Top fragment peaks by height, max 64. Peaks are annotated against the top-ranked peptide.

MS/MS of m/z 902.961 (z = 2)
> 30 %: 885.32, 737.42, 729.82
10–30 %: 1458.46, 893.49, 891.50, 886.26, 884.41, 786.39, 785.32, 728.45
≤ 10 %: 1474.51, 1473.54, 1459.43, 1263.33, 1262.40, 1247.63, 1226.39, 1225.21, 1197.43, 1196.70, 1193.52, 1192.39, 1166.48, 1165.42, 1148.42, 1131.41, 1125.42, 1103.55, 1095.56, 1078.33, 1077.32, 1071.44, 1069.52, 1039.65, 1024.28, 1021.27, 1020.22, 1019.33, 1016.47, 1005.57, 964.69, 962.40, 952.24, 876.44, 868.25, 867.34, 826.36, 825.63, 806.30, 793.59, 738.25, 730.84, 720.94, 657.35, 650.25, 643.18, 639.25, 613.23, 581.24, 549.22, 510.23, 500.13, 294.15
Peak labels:
y2 294.15
b5 500.13
y4 510.23
b6 613.23
y5 639.25
b7 728.45
y13^2 737.42
y6 786.39
y7-17 826.36
y15^2 867.34
b9 962.40
b10 1019.33
b10 isotope 1020.22
b11-18 1148.42
b11 1166.48
y10 1192.39
y10 isotope 1193.52
Possible identities:
1) AFIPAIDSFGFETDLR(+6)	99%
PTMs: a heavy SILAC label on R16
Bond coverage: 10 of 15
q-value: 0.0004
Protein's organism: Homo sapiens
Order not fixed by the main ion series: F2-I3, P4-A5, S8-F9, T13-D14, L15-R16

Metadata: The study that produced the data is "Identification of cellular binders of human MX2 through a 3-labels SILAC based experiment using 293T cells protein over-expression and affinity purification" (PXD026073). Sample organism: Homo sapiens. Conditions of this sample: strain: 293T; material: cell lysate; extract: streptavidin affinity purification. Proteolysis was carried out with trypsin. MS instrument: LTQ Orbitrap Velos. Expect fragment mass errors of up to 0.5 m/z.